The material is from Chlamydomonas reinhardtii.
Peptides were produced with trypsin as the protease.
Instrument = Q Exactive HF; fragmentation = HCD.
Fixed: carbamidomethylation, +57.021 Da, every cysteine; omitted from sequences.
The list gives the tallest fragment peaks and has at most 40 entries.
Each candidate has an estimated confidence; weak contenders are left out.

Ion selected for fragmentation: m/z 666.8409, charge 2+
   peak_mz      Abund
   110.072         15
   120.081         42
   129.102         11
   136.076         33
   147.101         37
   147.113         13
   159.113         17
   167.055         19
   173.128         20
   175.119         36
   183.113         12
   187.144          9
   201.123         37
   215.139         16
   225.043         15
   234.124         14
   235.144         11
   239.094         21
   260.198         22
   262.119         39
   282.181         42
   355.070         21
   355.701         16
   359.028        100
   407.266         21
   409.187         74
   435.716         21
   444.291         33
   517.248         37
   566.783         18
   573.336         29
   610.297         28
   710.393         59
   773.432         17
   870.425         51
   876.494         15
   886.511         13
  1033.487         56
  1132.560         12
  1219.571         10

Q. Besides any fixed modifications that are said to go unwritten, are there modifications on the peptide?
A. No.

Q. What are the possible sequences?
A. ISVYCHEGLVR (99%)

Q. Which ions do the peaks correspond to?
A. [(110.072, "Imm-H"), (136.076, "Imm-Y"), (173.128, "a2"), (175.119, "y1"), (183.113, "b2-H2O"), (201.123, "b2"), (282.181, "b3-H2O"), (355.701, "y6++"), (435.716, "y7++"), (444.291, "y4"), (517.248, "y8++"), (566.783, "y9++"), (573.336, "y5"), (610.297, "y10++"), (710.393, "y6"), (870.425, "y7"), (1033.487, "y8"), (1132.560, "y9")]

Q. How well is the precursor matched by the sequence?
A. A theoretical m/z of 666.8401 puts the error at +1.2 ppm.